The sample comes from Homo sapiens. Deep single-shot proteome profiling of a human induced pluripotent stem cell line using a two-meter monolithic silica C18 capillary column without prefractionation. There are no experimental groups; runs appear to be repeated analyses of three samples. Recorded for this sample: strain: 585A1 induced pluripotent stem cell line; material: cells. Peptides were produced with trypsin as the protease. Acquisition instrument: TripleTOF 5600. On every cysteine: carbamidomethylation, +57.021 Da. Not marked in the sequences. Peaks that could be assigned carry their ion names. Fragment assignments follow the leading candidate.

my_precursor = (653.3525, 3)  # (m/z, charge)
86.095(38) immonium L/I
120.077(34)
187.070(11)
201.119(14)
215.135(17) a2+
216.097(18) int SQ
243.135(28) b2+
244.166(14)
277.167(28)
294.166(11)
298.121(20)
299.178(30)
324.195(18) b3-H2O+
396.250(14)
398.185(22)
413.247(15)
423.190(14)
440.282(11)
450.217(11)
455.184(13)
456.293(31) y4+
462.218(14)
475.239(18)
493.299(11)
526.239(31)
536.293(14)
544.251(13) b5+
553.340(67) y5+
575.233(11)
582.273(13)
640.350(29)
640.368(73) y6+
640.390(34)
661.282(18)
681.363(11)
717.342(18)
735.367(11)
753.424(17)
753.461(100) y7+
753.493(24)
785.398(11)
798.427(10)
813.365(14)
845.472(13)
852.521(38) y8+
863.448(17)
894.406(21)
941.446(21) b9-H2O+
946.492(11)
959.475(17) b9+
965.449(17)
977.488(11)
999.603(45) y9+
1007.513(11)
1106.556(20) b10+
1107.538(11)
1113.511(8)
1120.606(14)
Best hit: ELVSDLSSQFVISPPALR [probable]
Modified residues: none
Chemical formula: C88H144N22O28
Theoretical neutral mass: 1957.0520 Da
Error: -8.4 ppm
Intensity explained: 43%
Cleavages seen: 8 of 17
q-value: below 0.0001
Precursor neutral mass: 1957.036 Da
Residues whose order the peaks leave open: E1-L2, V3-D5, L6-Q9, P15-R18